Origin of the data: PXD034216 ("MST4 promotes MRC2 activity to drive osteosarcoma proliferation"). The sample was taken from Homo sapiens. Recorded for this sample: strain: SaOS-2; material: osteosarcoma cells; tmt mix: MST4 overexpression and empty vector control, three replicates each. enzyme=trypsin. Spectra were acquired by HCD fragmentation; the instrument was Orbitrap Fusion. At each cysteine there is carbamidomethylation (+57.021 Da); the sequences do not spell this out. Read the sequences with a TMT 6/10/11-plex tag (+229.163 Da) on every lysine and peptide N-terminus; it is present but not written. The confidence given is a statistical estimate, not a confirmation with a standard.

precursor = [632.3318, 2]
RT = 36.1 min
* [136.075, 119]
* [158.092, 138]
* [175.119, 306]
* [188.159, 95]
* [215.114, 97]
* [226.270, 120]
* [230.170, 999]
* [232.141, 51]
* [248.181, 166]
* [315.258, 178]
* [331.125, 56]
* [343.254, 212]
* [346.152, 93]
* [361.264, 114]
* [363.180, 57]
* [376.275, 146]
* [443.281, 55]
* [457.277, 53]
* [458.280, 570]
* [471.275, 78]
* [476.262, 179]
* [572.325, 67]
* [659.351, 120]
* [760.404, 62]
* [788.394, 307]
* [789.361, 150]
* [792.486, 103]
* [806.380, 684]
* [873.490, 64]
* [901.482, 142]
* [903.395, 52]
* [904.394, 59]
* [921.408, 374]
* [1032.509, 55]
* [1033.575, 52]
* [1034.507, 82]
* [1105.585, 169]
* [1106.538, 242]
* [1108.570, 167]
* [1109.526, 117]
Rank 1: LN(deam)NSELMGR (99%)
Modifications: deamidation on N2
Molecular formula: C49[13C]4H91N14[15N]O18S
Matched intensity: 72%
Cleavages seen: 8 of 8
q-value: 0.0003
From protein: RNA-binding protein 34 (RBM34, P42696)
Position in protein: 347-355
Organism: Homo sapiens
Assignments: y1 (175.119), y2 (232.141), y3 (363.180), y4 (476.262), y7 (806.380), y8 (921.408), b1 (343.254), b2 (458.280), b3 (572.325), b4 (659.351), b5 (788.394), b6 (901.482), y1-NH3 (158.092), y2-NH3 (215.114), y3-NH3 (346.152), y7-NH3 (789.361), y8-H2O (903.395), a1 (315.258), a5 (760.404), a6 (873.490), int NSE (331.125), tag ion (230.170), y8-H2O M+1 (904.394)